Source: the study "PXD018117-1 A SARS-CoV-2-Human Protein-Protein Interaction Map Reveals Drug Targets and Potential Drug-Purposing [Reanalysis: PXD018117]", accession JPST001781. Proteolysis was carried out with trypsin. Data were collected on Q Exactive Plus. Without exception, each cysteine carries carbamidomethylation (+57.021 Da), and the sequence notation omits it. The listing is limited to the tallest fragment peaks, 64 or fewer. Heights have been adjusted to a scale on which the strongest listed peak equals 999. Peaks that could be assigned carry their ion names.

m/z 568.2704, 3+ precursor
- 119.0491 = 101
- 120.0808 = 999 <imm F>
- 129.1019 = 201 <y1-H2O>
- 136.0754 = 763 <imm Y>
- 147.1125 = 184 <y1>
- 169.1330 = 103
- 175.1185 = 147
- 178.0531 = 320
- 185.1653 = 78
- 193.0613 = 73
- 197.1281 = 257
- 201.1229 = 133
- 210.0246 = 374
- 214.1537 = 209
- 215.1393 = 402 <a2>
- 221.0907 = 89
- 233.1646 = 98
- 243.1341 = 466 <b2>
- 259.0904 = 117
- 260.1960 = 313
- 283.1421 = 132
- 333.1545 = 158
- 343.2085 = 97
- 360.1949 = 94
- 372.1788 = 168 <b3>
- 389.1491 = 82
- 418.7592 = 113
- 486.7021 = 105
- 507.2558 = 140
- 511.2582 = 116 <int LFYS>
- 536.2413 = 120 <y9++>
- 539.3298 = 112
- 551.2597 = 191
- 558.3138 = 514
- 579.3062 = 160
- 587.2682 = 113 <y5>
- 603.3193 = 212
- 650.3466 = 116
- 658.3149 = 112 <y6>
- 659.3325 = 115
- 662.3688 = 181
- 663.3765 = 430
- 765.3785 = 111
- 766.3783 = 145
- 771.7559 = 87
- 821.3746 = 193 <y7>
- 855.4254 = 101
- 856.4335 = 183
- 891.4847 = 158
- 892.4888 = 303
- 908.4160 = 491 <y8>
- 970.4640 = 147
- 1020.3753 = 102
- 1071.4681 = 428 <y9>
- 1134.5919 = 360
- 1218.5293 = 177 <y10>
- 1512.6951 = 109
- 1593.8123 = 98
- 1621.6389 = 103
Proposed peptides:
1. IEELFYSYATHSDK, probability 99%
Mass error: +0.4 ppm
Matched intensity: 40%
Cleavages seen: 9 of 13
Neutral mass: 1701.789 Da
Order not shown by the fragments: I1-E2, T10-D13